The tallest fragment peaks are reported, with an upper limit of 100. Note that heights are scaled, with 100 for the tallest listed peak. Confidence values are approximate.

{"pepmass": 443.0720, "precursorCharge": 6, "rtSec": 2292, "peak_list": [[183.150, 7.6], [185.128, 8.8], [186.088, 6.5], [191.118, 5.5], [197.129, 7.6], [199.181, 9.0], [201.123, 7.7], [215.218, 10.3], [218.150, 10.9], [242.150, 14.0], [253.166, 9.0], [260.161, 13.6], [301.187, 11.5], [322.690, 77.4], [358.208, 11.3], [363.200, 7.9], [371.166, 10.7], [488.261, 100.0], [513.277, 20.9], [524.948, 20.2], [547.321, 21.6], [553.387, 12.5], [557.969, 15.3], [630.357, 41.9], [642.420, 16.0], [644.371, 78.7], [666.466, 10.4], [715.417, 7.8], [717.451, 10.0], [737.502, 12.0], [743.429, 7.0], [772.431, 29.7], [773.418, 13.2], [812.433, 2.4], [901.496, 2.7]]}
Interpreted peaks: 301.187 -> y3 +GPK, 644.371 -> y6 +LET, 322.690 -> y6++, 773.418 -> y7 +E, 901.496 -> y8 +K, 513.277 -> b4, 812.433 -> b13++, 253.166 -> b2-NH3, 191.118 -> b3-H2O++
Putative peptide: LRENVFQEHQTLKEKELETGPK
Match probability: 90%
Molecular formula: C116H189N33O38
Theoretical neutral mass: 2652.3871 Da
Cleavages seen: 6 of 21
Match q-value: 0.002
Source protein: Src substrate cortactin (Cttn, Q60598)
Protein positions: 58-79
Taxon: Mus musculus
Observed mass: 2652.388 Da
Stretches of unproven order: L1-N4, V5-K13, L17-T19, G20-K22

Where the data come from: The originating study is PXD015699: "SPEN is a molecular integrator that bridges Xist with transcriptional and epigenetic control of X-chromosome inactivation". Sample source (organism): Mus musculus. Sample details: material: nuclear extract; extract: GFP-trap immunoprecipitate. enzyme=trypsin. Mass spectrometer: Q Exactive HF-X. Fragmentation method: HCD.